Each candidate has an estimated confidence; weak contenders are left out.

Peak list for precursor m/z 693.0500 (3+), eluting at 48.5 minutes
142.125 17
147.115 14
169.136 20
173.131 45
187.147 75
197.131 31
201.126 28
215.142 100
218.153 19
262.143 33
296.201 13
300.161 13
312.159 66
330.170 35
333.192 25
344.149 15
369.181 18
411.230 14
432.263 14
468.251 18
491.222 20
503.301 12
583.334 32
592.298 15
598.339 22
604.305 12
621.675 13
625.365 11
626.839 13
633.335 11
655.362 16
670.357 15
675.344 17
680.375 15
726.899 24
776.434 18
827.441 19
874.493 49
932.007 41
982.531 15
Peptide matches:
  ITDPVVLSPSHTVGDVLEAK [0.90]
Chemical formula: C92H153N23O31; Theoretical neutral mass: 2076.1103 Da; Precursor error: +8.6 ppm; Share of listed intensity explained: 64%; Protein match: Inosine-5'-monophosphate dehydrogenase 1 (IMPDH1, P20839); Location: 115-134; Organism: Homo sapiens; Residues the ladder does not order: P4-V5, P9-E18
Ion assignments: y1 147.115, a2 187.147, b2-18 197.131, y2-17 201.126, b2 215.142, y2 218.153, PVV internal 296.201, b3-18 312.159, b3 330.170, DPVV internal 411.230, y17^3 583.334, y18^3 621.675, b6 625.365, y12^2 626.839, y19^3 655.362, y13^2 670.357, y14^2 726.899, y15^2 776.434, y17^2 874.493, y18^2 932.007, y19^2 982.531

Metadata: The sample was taken from Homo sapiens. Precursors were fragmented using HCD.